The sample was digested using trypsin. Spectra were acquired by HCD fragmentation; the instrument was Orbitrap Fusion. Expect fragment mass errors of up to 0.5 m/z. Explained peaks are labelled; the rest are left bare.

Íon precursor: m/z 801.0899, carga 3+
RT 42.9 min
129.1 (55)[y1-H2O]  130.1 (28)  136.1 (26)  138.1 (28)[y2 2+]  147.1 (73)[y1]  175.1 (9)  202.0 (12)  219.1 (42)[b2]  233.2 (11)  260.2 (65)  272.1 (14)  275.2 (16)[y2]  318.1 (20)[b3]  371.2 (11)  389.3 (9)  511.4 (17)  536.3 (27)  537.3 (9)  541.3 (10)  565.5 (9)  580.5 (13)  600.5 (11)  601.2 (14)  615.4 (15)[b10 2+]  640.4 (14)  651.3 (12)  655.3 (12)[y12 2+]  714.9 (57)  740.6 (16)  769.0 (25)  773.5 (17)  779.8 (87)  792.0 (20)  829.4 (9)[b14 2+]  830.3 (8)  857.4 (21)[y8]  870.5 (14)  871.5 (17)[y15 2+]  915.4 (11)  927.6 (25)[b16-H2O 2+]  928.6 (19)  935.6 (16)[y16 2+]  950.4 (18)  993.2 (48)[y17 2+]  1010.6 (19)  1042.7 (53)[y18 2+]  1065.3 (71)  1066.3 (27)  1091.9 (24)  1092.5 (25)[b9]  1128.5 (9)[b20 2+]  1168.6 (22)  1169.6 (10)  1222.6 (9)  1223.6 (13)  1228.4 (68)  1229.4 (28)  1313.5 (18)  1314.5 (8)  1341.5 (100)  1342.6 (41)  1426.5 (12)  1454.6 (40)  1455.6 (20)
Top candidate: AM[Oxidation]VVDQFREHEGEIITGVVKK - 99%
Chemical formula: C105H173N29O33S
Mass error: +0.3 ppm
Intensity explained: 30%
Cleavages seen: 11 of 20
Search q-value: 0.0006
Measured neutral mass: 2400.248 Da
Order not fixed by the main ion series: A1-M2, F7-E9, E11-E13, I15-V19